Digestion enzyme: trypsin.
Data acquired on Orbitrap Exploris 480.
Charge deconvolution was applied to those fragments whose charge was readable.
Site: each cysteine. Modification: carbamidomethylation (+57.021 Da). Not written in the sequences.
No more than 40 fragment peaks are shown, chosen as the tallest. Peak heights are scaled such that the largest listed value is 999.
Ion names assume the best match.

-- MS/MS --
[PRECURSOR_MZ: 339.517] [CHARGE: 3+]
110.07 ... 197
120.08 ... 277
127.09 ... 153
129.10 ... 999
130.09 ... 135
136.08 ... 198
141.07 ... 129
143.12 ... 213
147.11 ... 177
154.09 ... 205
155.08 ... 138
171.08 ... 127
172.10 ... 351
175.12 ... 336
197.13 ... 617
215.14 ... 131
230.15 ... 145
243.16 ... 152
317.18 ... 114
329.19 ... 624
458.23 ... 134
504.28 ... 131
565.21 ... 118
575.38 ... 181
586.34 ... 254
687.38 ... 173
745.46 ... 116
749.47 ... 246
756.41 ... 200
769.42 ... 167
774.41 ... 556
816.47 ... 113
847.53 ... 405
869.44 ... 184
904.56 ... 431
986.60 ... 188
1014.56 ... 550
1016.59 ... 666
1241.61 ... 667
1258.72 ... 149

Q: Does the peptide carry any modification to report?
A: Negative.

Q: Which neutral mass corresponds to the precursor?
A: 1015.529 Da, obtained as 3 × (m/z − 1.00728).

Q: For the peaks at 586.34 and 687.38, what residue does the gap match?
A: The peaks are 101.04 apart, matching threonine (T) with residue mass 101.05.

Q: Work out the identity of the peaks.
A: 175.12 [y1+ +R], 329.19 [y3+ +PG], 586.34 [y5+ +KE], 687.38 [y6+ +T], 774.41 [y7+ +S], 756.41 [y7-H2O+], 215.14 [a2+]

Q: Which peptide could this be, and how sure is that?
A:
  ELSTKEPGR	0.99

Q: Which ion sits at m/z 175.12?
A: At m/z 175.12: y1+, corresponding to the last residue (R), charge 1+.